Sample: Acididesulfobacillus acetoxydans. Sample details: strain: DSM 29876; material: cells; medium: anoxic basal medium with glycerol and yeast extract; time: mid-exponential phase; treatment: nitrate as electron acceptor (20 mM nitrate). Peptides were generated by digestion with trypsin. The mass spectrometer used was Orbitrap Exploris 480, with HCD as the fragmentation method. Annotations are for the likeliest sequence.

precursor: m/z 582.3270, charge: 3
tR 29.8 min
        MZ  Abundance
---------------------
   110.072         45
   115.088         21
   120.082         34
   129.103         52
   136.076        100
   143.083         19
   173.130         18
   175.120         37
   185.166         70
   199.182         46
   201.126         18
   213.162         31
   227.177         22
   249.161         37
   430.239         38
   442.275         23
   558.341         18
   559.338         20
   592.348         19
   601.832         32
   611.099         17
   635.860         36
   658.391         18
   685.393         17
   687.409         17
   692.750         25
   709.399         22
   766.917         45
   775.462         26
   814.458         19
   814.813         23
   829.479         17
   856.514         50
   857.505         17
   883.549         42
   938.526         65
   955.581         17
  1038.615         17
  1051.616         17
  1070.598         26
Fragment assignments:
m/z 120.082: imm F
m/z 173.130: int(SL-CO)
m/z 175.120: y1
m/z 185.166: a2
m/z 201.126: int(SL)
m/z 213.162: b2
m/z 430.239: y4
m/z 558.341: y5
m/z 592.348: y11²⁺
m/z 635.860: y12²⁺
m/z 709.399: y13²⁺
m/z 766.917: y14²⁺
m/z 814.458: y15-H2O²⁺
m/z 856.514: y8
m/z 938.526: y9-NH3
m/z 955.581: y9
m/z 1070.598: y10
Peptide call: VLDFSLDVGQIKPSAR (0.99)
Chemical formula: C78H129N21O24
Precursor error: +4.1 ppm
Explained intensity: 46%
Backbone bonds with an ion: 10 of 15
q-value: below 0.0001
Taxon: Acididesulfobacillus acetoxydans
Precursor neutral mass: 1743.959 Da